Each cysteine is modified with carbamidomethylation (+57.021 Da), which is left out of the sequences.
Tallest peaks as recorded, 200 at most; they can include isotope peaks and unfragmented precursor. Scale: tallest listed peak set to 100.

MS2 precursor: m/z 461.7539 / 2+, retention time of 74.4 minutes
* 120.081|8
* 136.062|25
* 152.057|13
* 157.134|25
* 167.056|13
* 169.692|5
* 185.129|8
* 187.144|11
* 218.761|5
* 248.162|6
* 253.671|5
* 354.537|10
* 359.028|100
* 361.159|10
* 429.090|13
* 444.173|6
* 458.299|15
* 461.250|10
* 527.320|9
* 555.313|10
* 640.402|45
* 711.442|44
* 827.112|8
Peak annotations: y2 (248.162); y4 (458.299); b2 (185.129); y5-98 (527.320); y6-98 (640.402); y7-98 (711.442); a2 (157.134)
Interpretation: IALS[Phospho]PITK, 0.99
Mods: phosphorylation on S4 | Calculated monoisotopic mass: 921.4936 Da | Precursor mass error: -0.4 ppm | Explained intensity: 38% | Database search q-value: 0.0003 | Protein's organism: Homo sapiens | Stretches of unproven order: I1-A2, L3-S4, P5-I6, T7-K8

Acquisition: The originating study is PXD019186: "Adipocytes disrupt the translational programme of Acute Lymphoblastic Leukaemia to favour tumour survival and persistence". The sample under study is from Homo sapiens. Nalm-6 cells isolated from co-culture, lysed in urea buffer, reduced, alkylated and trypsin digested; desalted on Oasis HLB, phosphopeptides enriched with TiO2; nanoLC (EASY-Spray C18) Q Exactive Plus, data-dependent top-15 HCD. Sample details: strain: Nalm-6; material: leukaemia cells isolated from co-culture; health: acute lymphoblastic leukaemia; medium: RPMI 1640 with 10% FBS; extract: phosphopeptides (TiO2 enrichment). Digest: trypsin.